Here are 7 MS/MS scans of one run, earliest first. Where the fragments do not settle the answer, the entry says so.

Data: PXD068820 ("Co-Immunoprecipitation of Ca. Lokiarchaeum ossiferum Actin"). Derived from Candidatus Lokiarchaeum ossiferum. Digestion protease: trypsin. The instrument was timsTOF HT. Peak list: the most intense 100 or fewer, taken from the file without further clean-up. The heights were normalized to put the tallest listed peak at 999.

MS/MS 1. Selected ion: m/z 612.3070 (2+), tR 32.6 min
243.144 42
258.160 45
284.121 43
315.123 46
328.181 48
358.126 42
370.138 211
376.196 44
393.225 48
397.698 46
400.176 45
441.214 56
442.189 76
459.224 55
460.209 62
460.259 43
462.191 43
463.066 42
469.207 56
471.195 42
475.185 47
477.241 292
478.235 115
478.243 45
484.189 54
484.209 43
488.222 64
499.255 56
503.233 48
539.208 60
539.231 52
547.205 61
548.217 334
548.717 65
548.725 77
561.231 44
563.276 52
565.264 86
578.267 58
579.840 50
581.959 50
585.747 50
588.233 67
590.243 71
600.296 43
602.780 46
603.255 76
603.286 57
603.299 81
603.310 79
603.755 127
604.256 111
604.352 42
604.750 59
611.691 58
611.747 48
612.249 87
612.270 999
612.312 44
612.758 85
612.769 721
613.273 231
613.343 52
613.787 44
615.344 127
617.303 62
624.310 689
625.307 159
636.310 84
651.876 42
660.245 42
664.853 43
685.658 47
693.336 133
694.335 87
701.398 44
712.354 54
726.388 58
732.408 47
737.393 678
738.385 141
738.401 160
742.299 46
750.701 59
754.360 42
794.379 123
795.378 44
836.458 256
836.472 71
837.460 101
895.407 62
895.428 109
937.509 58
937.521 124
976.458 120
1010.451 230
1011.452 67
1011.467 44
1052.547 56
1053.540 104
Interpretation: VLDTTGAGDAFR as its M+1 isotope
Confidence: 0.90
Other possibilities: nothing close
Fragment annotation: b3 (328.18); y3-17 (376.20); y3 (393.23); y8(2+) (397.70); y5 (565.26); precursor-17(2+) (603.30); y6 (636.31); y7 (693.34); y7 isotope (694.34); y8 (794.38); y8 isotope (795.38); y9 (895.43); y10 (1010.45); y10 isotope (1011.45)

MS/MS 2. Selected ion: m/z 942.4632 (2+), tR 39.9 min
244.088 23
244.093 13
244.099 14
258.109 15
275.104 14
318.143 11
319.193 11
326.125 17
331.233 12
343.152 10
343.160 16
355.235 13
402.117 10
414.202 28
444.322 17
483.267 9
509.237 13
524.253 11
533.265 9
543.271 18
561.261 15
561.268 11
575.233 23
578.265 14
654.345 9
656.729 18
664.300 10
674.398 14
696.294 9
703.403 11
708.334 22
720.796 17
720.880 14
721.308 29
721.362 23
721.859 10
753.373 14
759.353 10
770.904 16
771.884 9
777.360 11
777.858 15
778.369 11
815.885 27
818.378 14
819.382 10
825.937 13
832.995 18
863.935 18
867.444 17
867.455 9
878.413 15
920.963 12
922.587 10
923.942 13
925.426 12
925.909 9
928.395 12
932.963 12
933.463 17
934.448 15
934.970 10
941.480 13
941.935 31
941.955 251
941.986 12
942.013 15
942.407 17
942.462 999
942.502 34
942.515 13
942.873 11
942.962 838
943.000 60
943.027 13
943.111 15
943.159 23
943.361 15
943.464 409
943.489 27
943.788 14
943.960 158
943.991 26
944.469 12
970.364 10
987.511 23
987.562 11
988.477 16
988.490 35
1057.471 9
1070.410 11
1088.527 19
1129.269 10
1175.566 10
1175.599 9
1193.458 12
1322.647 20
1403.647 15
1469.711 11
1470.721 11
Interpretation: ENVAFFSTPHEAAYATK as its M+1 isotope
Confidence: 0.95
Other possibilities: nothing close
Fragment annotation: b2 (244.09); y3 (319.19); b3 (343.16); b4 (414.20); b5 (561.27); b6 (708.33); y7 (753.37); b7-18 (777.36); b7-18 isotope (778.37); b15(2+) (818.38); b8-18 (878.41); precursor-18(2+) (932.96); precursor-18(2+) isotope (933.46); precursor(2+) (941.96); y10 (1088.53); y11 (1175.57); y12 (1322.65); y13 (1469.71); y13 isotope (1470.72)

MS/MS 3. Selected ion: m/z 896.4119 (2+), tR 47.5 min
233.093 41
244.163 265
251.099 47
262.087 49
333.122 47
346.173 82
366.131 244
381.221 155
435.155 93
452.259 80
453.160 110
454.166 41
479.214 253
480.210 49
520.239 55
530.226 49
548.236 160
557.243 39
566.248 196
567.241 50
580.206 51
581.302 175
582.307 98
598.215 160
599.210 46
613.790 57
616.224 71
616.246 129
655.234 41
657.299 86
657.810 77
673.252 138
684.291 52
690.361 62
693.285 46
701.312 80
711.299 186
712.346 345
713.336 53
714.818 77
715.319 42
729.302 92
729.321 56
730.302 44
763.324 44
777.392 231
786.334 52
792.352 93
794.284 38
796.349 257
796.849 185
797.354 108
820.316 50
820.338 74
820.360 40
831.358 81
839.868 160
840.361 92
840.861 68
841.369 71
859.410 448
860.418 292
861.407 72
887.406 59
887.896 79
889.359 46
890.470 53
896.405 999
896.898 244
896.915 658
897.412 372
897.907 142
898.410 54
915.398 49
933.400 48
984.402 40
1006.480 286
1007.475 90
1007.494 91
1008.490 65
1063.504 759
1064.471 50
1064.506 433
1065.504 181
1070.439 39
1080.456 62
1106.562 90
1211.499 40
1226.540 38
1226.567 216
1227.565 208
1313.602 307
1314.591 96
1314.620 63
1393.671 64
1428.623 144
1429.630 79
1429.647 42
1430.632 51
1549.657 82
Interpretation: GVQLTDDGM[Oxidation]FMEAHPK
Confidence: 0.30
Other possibilities: nothing close
Fragment annotation: y2 (244.16); y3 (381.22); y4 (452.26); y5 (581.30); y5 isotope (582.31); y6 (712.35); y7 (859.41); y7 isotope (860.42); precursor-18(2+) (887.41); precursor-17(2+) (887.90); precursor(2+) (896.41); precursor(2+) isotope (896.90); b9-18 (915.40); b9 (933.40); b10 (1080.46); b11 (1211.50)

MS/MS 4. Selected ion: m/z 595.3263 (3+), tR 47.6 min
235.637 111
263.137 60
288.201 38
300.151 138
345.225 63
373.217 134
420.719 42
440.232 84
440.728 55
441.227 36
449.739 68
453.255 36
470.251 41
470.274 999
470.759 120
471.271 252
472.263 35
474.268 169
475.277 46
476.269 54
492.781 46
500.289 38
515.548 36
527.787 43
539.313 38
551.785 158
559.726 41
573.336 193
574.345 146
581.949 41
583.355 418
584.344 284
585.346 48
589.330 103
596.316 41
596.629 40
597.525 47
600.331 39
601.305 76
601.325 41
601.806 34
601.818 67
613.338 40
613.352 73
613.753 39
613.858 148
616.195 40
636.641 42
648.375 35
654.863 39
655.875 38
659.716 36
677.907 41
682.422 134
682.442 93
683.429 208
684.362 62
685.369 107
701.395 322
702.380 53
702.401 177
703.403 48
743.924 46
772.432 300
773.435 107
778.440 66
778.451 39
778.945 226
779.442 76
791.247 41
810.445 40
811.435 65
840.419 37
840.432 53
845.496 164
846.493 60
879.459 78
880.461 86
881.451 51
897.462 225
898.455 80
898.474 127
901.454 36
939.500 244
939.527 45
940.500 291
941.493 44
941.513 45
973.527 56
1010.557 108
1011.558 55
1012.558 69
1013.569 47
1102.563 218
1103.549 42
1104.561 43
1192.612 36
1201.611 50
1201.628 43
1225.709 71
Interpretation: KIDNLPESIAQVEGLR as its M+2 isotope
Confidence: 0.95
Other possibilities: nothing close
Fragment annotation: y2 (288.20); y3 (345.23); b8-18(2+) (440.23); b8-17(2+) (440.73); b8-17(2+) isotope (441.23); y4 (474.27); y5 (573.34); b5 (584.34); b5 isotope (585.35); b12(2+) (654.86); y6-17 (684.36); y6-17 isotope (685.37); y6 (701.40); y6 isotope (702.40); y6 2nd isotope (703.40); y7 (772.43); y7 isotope (773.44); b8-18 (879.46); b8-18 isotope (880.46); b8 (897.46); b8 isotope (898.47); b9 (1010.56); b9 isotope (1011.56); b9 2nd isotope (1012.56); b9 3rd isotope (1013.57); b11-17 (1192.61)

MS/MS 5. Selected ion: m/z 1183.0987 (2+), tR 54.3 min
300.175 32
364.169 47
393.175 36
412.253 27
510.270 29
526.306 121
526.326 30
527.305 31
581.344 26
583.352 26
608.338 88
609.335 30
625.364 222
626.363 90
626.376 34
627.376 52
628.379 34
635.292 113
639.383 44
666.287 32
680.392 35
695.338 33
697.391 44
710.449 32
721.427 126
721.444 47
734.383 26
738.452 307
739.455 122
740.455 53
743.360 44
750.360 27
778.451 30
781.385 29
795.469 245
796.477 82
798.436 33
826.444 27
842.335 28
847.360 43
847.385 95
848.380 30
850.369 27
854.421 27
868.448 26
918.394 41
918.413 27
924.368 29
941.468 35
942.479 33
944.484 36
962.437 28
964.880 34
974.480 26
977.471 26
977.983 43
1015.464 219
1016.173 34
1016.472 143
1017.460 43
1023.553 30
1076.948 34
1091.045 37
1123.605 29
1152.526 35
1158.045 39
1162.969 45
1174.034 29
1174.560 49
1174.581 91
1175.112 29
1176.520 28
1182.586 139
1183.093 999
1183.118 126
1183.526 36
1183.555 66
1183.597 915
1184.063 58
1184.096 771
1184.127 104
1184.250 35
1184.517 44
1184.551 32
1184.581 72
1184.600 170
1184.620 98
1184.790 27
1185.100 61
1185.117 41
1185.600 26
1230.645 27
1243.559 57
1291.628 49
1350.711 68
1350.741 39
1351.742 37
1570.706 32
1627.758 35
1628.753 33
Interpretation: ANIINVIGPETDIPAPDMNTGGR
Confidence: 0.99
Other possibilities: nothing close
Fragment annotation: b4 (412.25); b5 (526.31); b5 isotope (527.31); b6-17 (608.34); b6 (625.36); b6 isotope (626.36); y6 (635.29); b7-17 (721.43); b7 (738.45); b7 isotope (739.46); b7 2nd isotope (740.46); b8-17 (778.45); b8 (795.47); b8 isotope (796.48); y8 (847.39); y9 (918.41); y19(2+) (977.47); y10 (1015.46); y10 isotope (1016.47); precursor-17(2+) (1174.58); precursor(2+) (1183.09); y12 (1243.56); b13 (1350.74); b13 isotope (1351.74); y15 (1570.71); y16 (1627.76); y16 isotope (1628.75)

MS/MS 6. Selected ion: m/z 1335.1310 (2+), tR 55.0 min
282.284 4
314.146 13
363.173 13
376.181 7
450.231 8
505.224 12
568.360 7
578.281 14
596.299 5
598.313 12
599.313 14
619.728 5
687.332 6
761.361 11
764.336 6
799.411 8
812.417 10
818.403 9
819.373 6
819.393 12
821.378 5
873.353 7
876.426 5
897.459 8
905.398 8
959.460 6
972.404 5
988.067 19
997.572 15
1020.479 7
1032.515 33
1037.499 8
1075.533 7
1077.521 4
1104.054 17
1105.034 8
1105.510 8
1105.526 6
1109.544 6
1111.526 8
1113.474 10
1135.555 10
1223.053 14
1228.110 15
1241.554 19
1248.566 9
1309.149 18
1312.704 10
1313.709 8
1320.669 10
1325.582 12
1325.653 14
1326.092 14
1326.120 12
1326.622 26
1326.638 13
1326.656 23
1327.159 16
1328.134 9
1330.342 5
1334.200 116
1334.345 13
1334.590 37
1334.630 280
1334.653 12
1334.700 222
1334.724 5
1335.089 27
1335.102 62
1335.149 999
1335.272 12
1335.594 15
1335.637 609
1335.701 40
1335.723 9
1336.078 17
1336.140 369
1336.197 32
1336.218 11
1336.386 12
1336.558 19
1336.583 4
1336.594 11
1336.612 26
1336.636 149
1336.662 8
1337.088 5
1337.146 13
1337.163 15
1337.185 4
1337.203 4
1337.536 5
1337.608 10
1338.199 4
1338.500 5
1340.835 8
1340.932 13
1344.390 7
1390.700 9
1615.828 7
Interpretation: DVFVHYSAIQVEGDAFASLNENDK as its M+1 isotope
Confidence: 0.60
Other possibilities: nothing close
Fragment annotation: y3 (376.18); y4 (505.22); b6 (761.36); y7 (819.39); y9-17 (1020.48); b9 (1032.52); y9 (1037.50); precursor-17(2+) (1326.12); precursor-17(2+) isotope (1326.62); precursor(2+) (1334.63)

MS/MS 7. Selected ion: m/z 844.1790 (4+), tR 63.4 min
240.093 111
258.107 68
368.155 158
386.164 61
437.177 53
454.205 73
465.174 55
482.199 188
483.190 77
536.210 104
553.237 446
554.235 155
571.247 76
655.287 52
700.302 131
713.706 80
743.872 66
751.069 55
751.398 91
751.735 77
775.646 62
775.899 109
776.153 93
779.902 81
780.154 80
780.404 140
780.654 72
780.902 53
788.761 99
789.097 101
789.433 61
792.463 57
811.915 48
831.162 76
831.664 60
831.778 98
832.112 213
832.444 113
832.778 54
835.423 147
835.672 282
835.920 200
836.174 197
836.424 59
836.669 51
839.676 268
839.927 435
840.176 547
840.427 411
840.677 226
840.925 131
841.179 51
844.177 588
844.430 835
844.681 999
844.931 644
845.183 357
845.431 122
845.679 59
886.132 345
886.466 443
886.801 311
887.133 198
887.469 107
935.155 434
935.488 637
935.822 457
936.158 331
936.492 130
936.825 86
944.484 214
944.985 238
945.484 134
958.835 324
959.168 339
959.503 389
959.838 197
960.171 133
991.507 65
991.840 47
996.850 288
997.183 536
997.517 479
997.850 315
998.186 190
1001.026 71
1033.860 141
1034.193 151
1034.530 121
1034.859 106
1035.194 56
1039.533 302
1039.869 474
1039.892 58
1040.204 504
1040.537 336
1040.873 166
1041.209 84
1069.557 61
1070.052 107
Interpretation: EQQNAFYEILHLPNLNEEQRN[Deamidated]GFIQSLK
Confidence: 0.60
Other possibilities: EQQNAFYEILHLPN[Deamidated]LNEEQRNGFIQSLK, 0.10; EQQNAFYEILHLPNLN[Deamidated]EEQRNGFIQSLK, 0.10
Fragment annotation for the leading candidate: b2 (258.11); b3-18 (368.16); b3 (386.16); b4-18 (482.20); b4-17 (483.19); b5-18 (553.24); b5-18 isotope (554.24); b5 (571.25); b6-18 (700.30); b12(2+) (743.87); y19(3+) (751.07); y19(3+) isotope (751.40); y19(3+) 2nd isotope (751.74); y26(4+) (779.90); y26(4+) isotope (780.15); y26(4+) 2nd isotope (780.40); y26(4+) 3rd isotope (780.65); y20(3+) (788.76); y20(3+) isotope (789.10); y20(3+) 2nd isotope (789.43); y7 (792.46); y27(4+) (811.92); y21(3+) (831.78); y21(3+) isotope (832.11); y21(3+) 2nd isotope (832.44); y21(3+) 3rd isotope (832.78); precursor-18(4+) (839.68); precursor-17(4+) (839.93); precursor-17(4+) isotope (840.18); precursor-17(4+) 2nd isotope (840.43); precursor-17(4+) 3rd isotope (840.68); precursor(4+) (844.18); precursor(4+) isotope (844.43); precursor(4+) 2nd isotope (844.68); precursor(4+) 3rd isotope (844.93); y22(3+) (886.13); y22(3+) isotope (886.47); y22(3+) 2nd isotope (886.80); y22(3+) 3rd isotope (887.13); y23(3+) (935.16); y23(3+) isotope (935.49); y23(3+) 2nd isotope (935.82); y23(3+) 3rd isotope (936.16); y16(2+) (944.48); y16(2+) isotope (944.99); y16(2+) 2nd isotope (945.48); y24(3+) (958.84); y24(3+) isotope (959.17); y24(3+) 2nd isotope (959.50); y24(3+) 3rd isotope (959.84); y25(3+) (996.85); y25(3+) isotope (997.18); y25(3+) 2nd isotope (997.52); y25(3+) 3rd isotope (997.85); y17(2+) (1001.03); y26(3+) (1039.53); y26(3+) isotope (1039.87); y26(3+) 2nd isotope (1040.20); y26(3+) 3rd isotope (1040.54); y18(2+) (1069.56); y18(2+) isotope (1070.05)